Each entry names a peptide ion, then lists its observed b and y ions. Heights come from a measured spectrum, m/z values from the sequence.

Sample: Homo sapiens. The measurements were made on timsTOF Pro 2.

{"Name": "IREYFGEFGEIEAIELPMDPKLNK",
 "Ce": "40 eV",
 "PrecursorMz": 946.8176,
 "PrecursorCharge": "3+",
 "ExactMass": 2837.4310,
 "msms": [[374.240, 0.48, "y3"], [471.758, 0.75, "y8(2+)"], [528.299, 0.89, "y9(2+)"], [562.298, 0.45, "b4"], [599.388, 0.59, "y5"], [614.785, 0.85, "b10(2+)"], [684.881, 1.00, "y12(2+)"], [709.367, 0.46, "b5"], [714.414, 0.30, "y6"], [735.849, 0.74, "b12(2+)"], [766.388, 0.24, "b6"], [771.367, 0.85, "b13(2+)"], [827.909, 0.49, "b14(2+)"], [845.455, 0.89, "y7"], [892.430, 0.76, "b15(2+)"], [895.431, 0.29, "b7"], [942.508, 0.51, "y8"], [948.973, 0.66, "b16(2+)"], [997.499, 0.68, "b17(2+)"], [1042.499, 0.18, "b8"], [1055.592, 0.43, "y9"], [1063.019, 0.24, "b18(2+)"], [1099.521, 0.64, "b9"], [1184.634, 0.59, "y10"], [1228.563, 0.51, "b10"], [1233.106, 0.67, "b21(2+)"], [1297.718, 0.40, "y11"], [1341.647, 0.38, "b11"], [1368.755, 0.18, "y12"], [1497.798, 0.43, "y13"]]}

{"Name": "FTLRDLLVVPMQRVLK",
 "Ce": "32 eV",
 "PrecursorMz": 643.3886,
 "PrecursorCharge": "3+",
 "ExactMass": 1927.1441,
 "msms": [[260.197, 0.33, "y2"], [430.255, 0.54, "b7(2+)"], [436.263, 0.60, "y7(2+)"], [479.790, 0.22, "b8(2+)"], [485.797, 0.41, "y8(2+)"], [577.850, 0.21, "b10(2+)"], [633.336, 0.25, "b5"], [643.370, 0.28, "b11(2+)"], [643.425, 0.35, "y5"], [705.929, 0.09, "y12(2+)"], [746.420, 0.45, "b6"], [774.465, 0.42, "y6"], [834.985, 0.25, "b14(2+)"], [840.521, 0.26, "y14(2+)"], [859.504, 0.71, "b7"], [871.518, 1.00, "y7"], [891.527, 0.19, "b15(2+)"], [958.572, 0.45, "b8"], [970.587, 0.20, "y8"], [1057.641, 0.10, "b9"], [1069.655, 0.31, "y9"]]}

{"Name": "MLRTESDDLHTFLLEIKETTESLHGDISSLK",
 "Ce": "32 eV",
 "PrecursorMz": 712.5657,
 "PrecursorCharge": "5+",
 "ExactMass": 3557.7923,
 "msms": [[428.730, 0.62, "y8(2+)"], [599.780, 0.60, "b10(2+)"], [631.323, 0.70, "b5"], [694.357, 0.71, "y13(2+)"], [718.355, 0.96, "b6"], [719.393, 0.21, "y7"], [723.838, 0.98, "b12(2+)"], [758.878, 0.65, "y14(2+)"], [780.380, 0.57, "b13(2+)"], [822.926, 0.07, "y15(2+)"], [856.452, 0.48, "y8"], [901.443, 0.51, "b15(2+)"], [943.989, 0.52, "y17(2+)"], [948.409, 1.00, "b8"], [957.985, 0.42, "b16(2+)"], [1056.568, 0.48, "y10"], [1061.493, 0.30, "b9"], [1130.607, 0.48, "y20(2+)"], [1198.552, 0.29, "b10"], [1295.639, 0.32, "b22(2+)"], [1299.600, 0.31, "b11"]]}